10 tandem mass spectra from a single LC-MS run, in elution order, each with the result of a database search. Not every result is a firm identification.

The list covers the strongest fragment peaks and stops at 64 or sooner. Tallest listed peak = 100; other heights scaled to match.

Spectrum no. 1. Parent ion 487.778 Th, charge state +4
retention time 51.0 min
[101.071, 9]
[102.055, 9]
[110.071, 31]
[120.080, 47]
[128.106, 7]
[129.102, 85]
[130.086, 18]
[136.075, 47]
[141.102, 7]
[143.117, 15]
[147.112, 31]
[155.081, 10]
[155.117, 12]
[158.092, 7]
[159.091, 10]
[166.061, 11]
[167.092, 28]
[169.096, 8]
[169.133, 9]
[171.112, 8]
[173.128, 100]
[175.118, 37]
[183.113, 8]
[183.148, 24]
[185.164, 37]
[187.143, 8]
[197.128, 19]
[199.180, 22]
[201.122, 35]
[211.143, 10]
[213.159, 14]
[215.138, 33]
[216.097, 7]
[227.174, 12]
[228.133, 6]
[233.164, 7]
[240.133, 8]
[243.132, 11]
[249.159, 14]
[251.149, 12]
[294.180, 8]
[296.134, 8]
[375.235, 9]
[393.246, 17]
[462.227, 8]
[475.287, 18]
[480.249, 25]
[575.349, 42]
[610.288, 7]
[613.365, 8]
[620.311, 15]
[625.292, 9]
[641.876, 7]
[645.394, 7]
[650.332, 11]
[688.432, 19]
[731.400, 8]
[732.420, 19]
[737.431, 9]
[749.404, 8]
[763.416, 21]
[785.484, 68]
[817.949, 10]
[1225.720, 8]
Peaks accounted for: 101.071 immonium Q | 110.071 immonium H | 158.092 y1-NH3 | 173.128 a2 | 175.118 y1 | 183.113 b2-H2O | 201.122 b2 | 375.235 y3 | 393.246 y7++ | 575.349 y5 | 613.365 y11++ | 688.432 y6 | 785.484 y7 | 817.949 y14++ | 1225.720 y11
Likeliest peptide: LSINTH(cam)PSQKPLSITVR (60%)
Observed mass: 1947.083 Da

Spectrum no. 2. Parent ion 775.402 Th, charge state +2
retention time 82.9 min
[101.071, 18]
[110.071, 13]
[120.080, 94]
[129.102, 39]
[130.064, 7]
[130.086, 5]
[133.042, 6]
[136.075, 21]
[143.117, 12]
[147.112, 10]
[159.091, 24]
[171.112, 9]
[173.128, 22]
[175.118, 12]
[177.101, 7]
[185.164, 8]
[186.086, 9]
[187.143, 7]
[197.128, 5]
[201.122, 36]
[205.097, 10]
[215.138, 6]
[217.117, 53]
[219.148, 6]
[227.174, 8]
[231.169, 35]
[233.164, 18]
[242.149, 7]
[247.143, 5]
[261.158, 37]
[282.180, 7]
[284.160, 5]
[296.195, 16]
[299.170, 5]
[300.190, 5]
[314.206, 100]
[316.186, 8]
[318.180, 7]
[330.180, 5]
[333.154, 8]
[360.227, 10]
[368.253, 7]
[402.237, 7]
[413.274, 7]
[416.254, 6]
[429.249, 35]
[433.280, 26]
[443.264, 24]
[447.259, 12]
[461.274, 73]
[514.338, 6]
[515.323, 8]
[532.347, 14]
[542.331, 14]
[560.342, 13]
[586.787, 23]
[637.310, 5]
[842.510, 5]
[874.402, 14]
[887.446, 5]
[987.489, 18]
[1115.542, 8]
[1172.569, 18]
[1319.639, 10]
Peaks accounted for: 101.071 immonium Q | 120.080 immonium F | 133.042 immonium C(cam) | 231.169 y2 | 296.195 b3-NH3 | 299.170 int. GLQ | 318.180 int. GFL | 333.154 int. QGF | 360.227 y3-H2O | 586.787 b11++ | 874.402 b8 | 987.489 b9 | 1115.542 b10 | 1172.569 b11 | 1319.639 b12
Likeliest peptide: KLADQC(cam)TGLQGFLV (80%)
Observed mass: 1548.789 Da

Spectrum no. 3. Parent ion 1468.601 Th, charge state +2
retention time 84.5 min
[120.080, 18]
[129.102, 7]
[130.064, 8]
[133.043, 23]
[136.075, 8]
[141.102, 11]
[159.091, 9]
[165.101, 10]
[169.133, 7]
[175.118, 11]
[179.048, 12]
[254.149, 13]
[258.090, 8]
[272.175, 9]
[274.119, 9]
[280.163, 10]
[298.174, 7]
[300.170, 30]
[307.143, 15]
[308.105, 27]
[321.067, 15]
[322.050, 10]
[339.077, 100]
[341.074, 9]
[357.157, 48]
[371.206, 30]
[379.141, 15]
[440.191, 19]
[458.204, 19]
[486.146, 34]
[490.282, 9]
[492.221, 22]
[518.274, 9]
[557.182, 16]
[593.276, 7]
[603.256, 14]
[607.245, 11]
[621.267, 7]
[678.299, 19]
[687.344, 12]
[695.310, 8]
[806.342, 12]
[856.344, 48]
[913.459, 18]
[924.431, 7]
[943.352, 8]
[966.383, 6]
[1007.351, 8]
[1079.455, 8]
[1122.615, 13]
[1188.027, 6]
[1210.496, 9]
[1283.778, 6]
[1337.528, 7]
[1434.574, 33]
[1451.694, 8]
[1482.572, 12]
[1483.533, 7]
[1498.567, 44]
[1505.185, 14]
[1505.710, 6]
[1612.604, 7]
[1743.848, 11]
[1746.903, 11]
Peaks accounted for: 120.080 immonium F | 129.102 y1-H2O | 133.043 a1 | 136.075 immonium Y | 258.090 b2 | 280.163 int. PVT-H2O | 298.174 int. PVT | 307.143 y2 | 357.157 b3 | 440.191 b4-H2O | 458.204 b4 | 492.221 y4 | 593.276 a5 | 603.256 b5-H2O | 607.245 y5 | 621.267 b5 | 678.299 b6 | 806.342 b7 | 966.383 b8 | 1079.455 b9 | 1210.496 b10 | 1434.574 y12-CH4SO | 1498.567 y12 | 1612.604 y13
Likeliest peptide: C(cam)PVTYGQC(cam)LMLNPPNFC(cam)EM(ox)DGQC(cam)K with an M+1 precursor (90%)
Formula: C121H187N33O40S6
Bond coverage: 14 of 23
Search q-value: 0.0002
Source protein: Antileukoproteinase (SLPI, P03973)
Protein positions: 89-112
Observed mass: 2935.187 Da (M+1 peak)

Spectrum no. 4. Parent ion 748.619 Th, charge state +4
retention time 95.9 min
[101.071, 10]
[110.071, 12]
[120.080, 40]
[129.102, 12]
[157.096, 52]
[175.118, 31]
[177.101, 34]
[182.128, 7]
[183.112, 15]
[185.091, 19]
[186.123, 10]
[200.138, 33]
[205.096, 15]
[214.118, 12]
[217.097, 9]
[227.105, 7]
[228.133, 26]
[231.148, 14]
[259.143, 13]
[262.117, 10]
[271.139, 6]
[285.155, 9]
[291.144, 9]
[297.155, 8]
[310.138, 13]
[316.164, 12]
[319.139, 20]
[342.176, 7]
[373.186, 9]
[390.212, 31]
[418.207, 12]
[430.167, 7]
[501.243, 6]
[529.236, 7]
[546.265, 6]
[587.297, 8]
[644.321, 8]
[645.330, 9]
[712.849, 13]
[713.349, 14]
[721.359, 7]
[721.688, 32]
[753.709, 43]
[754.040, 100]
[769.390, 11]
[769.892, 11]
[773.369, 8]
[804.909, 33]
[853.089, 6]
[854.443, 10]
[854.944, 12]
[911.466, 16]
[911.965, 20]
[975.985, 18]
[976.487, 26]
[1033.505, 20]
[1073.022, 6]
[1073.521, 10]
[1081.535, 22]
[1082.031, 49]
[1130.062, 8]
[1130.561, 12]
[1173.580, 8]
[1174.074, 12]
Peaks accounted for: 101.071 immonium Q | 110.071 immonium H | 120.080 immonium F | 129.102 int. GV-CO | 157.096 int. GV | 175.118 y1 | 177.101 a2 | 185.091 int. SP | 186.123 int. NV-CO | 200.138 int. VQ-CO | 205.096 b2 | 214.118 int. NV | 228.133 int. VQ | 262.117 b3 | 285.155 int. GVQ | 291.144 a4 | 310.138 int. PPN(deam) | 319.139 b4 | 342.176 int. GGVQ | 390.212 a5 | 418.207 b5 | 529.236 b6-NH3 | 546.265 b6 | 587.297 y8++ | 644.321 y9++ | 645.330 b7 | 712.849 y10++ | 713.349 y10++ isotope | 721.688 y17+++ | 754.040 y18+++ | 769.390 y11++ | 769.892 y11++ isotope | 773.369 y5 | 804.909 y12++ | 854.443 y13++ | 854.944 y13++ isotope | 911.466 y14++ | 911.965 y14++ isotope | 975.985 y15++ | 976.487 y15++ isotope | 1033.505 y16++ | 1073.022 y17-H2O++ | 1073.521 y17-NH3++ | 1082.031 y17++ | 1130.561 y18++ | 1173.580 y8 | 1174.074 y19++
Likeliest peptide: GFGGVQVSPPN(deam)ENVAIHNPFRPWWER (85%); alternatively GFGGVQVSPPNEN(deam)VAIHNPFRPWWER (10%)
The peaks do not settle the modification site.
Formula: C138H195N39O37
Bond coverage: 19 of 25
Observed mass: 2990.447 Da

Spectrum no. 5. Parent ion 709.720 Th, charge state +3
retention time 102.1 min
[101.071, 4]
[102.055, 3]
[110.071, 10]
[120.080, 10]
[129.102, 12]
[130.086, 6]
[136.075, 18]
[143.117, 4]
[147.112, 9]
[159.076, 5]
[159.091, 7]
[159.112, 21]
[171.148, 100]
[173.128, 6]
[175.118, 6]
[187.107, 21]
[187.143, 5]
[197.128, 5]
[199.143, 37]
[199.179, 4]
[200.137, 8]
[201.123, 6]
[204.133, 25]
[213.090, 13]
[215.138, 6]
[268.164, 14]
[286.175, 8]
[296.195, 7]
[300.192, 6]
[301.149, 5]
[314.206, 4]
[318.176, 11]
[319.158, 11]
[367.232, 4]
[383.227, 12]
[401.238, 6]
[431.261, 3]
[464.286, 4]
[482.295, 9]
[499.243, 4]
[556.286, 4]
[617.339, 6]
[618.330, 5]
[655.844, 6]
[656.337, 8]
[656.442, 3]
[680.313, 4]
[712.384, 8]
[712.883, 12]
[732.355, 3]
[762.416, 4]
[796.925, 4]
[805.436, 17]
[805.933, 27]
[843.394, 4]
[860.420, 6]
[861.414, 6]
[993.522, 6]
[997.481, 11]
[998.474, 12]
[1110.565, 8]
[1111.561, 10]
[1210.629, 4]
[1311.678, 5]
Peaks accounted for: 101.071 immonium Q | 110.071 immonium H | 129.102 y1-H2O | 130.086 y1-NH3 | 136.075 immonium Y | 147.112 y1 | 159.091 immonium W | 187.107 y2-NH3 | 204.133 y2 | 268.164 int. VVS-H2O | 286.175 int. VVS | 296.195 int. VLT-H2O | 300.192 int. SVL | 301.149 y3-NH3 | 314.206 int. VLT | 318.176 y3 | 401.238 int. SVLT | 431.261 y4 | 499.243 y8++ | 617.339 y5 | 655.844 y11++ | 712.384 y12++ | 712.883 y12++ isotope | 796.925 y14-NH3++ | 805.436 y14++ | 805.933 y14++ isotope | 843.394 y7-NH3 | 860.420 y7 | 997.481 y8 | 1110.565 y9 | 1111.561 y9 isotope
Likeliest peptide: YRVVSVLTVLHQDWLNGK (90%)
Formula: C98H155N27O26
Bond coverage: 11 of 17
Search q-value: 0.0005
Observed mass: 2126.138 Da

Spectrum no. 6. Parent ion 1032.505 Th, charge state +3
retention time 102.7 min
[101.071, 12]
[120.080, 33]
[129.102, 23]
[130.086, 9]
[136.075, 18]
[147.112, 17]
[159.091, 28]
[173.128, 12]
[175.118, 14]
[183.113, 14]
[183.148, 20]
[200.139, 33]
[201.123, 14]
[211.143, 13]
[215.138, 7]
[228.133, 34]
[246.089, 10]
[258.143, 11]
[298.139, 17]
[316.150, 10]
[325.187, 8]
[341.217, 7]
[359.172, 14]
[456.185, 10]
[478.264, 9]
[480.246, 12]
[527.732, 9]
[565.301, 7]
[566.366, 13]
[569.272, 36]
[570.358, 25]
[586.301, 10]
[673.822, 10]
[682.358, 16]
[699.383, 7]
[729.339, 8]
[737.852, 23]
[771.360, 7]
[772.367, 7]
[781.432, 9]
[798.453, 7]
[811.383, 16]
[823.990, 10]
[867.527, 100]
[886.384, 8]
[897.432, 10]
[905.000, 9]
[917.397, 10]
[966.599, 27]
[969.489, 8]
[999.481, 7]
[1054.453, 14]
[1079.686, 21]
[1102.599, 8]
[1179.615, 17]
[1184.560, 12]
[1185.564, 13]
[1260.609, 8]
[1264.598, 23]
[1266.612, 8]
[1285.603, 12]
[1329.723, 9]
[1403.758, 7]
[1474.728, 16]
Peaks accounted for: 101.071 immonium Q | 120.080 immonium F | 136.075 immonium Y | 159.091 immonium W | 175.118 y1 | 298.139 int. DLS-H2O | 316.150 int. DLS | 527.732 y7++ | 673.822 b12++ | 729.339 b13-NH3++ | 737.852 b13++ | 811.383 b14++ | 1054.453 y7 | 1264.598 y9
Likeliest peptide: RPGPHTQDLSEQQFPIPLPYC(cam)WLC(cam)R (90%)
Formula: C139H207N39O38S2
Bond coverage: 6 of 24
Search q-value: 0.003
Source protein: Pulmonary surfactant-associated protein B (SFTPB, P07988)
Protein positions: 188-212
Observed mass: 3094.493 Da

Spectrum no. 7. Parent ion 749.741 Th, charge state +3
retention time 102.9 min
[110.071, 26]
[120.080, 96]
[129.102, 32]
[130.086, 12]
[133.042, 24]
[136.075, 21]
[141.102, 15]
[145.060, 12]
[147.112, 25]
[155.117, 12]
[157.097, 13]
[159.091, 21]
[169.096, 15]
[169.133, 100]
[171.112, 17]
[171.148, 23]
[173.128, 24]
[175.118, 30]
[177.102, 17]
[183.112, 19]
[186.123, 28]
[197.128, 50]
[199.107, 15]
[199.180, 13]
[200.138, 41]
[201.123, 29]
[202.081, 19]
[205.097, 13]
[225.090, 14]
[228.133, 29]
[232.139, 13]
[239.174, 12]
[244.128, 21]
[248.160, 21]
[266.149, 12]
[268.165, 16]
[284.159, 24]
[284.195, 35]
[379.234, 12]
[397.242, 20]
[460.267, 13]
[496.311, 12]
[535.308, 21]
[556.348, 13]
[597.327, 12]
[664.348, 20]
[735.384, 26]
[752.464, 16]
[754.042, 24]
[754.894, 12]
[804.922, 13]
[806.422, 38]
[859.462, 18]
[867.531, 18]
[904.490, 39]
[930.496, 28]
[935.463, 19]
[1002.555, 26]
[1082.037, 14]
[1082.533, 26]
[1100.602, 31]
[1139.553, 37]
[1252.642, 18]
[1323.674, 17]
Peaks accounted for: 120.080 immonium F | 129.102 y1-H2O | 130.086 y1-NH3 | 145.060 b2 | 147.112 y1 | 244.128 b3 | 248.160 y2 | 266.149 int. PVS-H2O | 284.159 int. PVS | 397.242 int. PVSL | 496.311 int. PVSLV | 535.308 y5 | 664.348 y6 | 735.384 y7 | 754.894 y14++ | 806.422 y8 | 904.490 y17++ | 935.463 y9 | 1002.555 y19++ | 1082.533 y10 | 1139.553 y11 | 1252.642 y12 | 1323.674 y13
Likeliest peptide: SGVPVSLVK(cam)ALGFEAAESSLTK (75%)
Observed mass: 2246.201 Da

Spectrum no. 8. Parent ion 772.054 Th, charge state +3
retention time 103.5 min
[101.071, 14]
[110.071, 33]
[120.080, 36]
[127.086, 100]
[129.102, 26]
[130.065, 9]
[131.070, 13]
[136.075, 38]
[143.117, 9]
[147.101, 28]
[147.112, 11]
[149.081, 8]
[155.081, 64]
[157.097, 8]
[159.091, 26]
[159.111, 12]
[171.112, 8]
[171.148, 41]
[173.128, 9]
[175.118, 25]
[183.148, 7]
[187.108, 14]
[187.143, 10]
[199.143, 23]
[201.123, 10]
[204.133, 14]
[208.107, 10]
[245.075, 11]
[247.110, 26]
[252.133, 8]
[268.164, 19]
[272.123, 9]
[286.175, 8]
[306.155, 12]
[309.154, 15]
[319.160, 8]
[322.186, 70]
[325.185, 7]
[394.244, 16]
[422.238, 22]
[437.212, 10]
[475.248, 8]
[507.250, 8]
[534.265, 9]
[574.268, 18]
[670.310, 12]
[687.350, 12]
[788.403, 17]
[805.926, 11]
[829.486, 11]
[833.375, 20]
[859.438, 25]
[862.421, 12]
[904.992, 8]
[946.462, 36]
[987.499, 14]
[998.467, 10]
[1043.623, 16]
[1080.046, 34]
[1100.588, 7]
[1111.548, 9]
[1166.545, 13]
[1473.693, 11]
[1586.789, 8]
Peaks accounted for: 101.071 immonium Q | 110.071 immonium H | 120.080 immonium F | 127.086 a2 | 143.117 int. GL-CO | 155.081 b2 | 171.112 int. GL | 175.118 y1 | 245.075 int. DE | 252.133 b3 | 268.164 int. PGL | 286.175 int. ATL | 306.155 int. PAH | 309.154 b4 | 322.186 y2 | 394.244 a5 | 422.238 b5 | 437.212 y3 | 534.265 int. PAHLD | 574.268 y4 | 687.350 y5 | 788.403 y6 | 859.438 y7 | 862.421 y14++ | 946.462 y16++ | 987.499 y8 | 1080.046 y19++ | 1100.588 y9 | 1473.693 y12 | 1586.789 y13
Likeliest peptide: GPPGLPAHLDEELQATLHDFR with an M+1 precursor (99%)
Formula: C103H157N29O32
Bond coverage: 16 of 20
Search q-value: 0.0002
Observed mass: 2313.140 Da (M+1 peak)

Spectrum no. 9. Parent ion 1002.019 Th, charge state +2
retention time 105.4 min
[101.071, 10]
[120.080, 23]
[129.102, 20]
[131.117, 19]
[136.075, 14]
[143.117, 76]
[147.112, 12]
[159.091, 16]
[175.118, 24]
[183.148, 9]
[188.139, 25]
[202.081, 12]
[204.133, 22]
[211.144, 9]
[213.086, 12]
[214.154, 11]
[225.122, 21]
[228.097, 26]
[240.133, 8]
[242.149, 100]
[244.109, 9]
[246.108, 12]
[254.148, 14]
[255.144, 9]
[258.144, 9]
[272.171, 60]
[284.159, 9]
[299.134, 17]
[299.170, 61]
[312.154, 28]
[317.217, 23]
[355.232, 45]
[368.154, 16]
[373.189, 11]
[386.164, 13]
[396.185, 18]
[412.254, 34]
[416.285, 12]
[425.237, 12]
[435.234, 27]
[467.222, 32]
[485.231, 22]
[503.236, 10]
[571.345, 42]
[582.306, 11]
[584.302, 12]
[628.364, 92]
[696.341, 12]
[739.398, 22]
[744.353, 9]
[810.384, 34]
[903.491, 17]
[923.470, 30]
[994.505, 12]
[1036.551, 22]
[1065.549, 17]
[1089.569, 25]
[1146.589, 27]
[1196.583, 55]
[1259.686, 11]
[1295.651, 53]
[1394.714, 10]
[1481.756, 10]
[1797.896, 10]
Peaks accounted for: nothing assigned
Likeliest peptide: unknown
Observed mass: 2002.023 Da

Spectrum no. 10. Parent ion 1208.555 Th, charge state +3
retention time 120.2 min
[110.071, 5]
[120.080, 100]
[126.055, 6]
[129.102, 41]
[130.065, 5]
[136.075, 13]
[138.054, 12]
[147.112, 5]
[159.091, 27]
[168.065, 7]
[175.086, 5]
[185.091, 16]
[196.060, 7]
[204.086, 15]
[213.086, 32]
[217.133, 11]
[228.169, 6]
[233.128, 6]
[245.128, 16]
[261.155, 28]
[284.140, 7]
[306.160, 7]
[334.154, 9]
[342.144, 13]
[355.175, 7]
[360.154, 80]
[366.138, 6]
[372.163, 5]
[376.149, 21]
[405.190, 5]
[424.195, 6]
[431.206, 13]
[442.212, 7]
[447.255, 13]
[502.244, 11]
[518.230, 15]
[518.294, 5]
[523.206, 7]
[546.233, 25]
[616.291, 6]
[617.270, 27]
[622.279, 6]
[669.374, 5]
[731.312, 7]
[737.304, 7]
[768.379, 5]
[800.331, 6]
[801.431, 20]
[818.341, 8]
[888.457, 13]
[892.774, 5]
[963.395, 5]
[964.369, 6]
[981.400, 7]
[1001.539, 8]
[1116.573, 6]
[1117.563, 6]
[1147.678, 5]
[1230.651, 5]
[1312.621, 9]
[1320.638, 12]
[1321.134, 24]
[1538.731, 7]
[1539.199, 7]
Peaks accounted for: 120.080 immonium F | 136.075 immonium Y | 159.091 immonium W | 185.091 a2 | 213.086 b2 | 217.133 int. PF-CO | 228.169 int. VK | 245.128 int. PF | 261.155 y2 | 284.140 int. PW | 306.160 int. FW-CO | 334.154 int. FW | 342.144 b3-H2O | 355.175 int. PWA | 360.154 b3 | 372.163 int. WAN | 376.149 int. PYD | 405.190 int. FWA | 431.206 int. PFW | 447.255 y4 | 502.244 int. PFWA | 518.294 y5 | 546.233 b4 | 617.270 b5 | 669.374 int. PWASVK | 731.312 b6 | 800.331 b7-H2O | 818.341 b7 | 888.457 y8 | 963.395 b8-H2O | 981.400 b8 | 1001.539 y9 | 1116.573 y10 | 1320.638 y23++ | 1321.134 y23++ isotope
Likeliest peptide: DPFWANSYPYDFVDC(cam)SAIDKLDLSPWASVKN with an M+3 precursor (90%)
Formula: C167H234N38O51S
Bond coverage: 13 of 30
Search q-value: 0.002
Source protein: Lactoperoxidase (LPO, P22079)
Protein positions: 682-712
Observed mass: 3622.643 Da (M+3 peak)

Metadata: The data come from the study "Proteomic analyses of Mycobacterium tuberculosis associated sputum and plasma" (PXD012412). Species in the dataset: Mycobacterium tuberculosis and Homo sapiens. Recorded for this sample: extract: FASP tryptic digest. The digest was prepared with trypsin. Acquired on Q Exactive with HCD.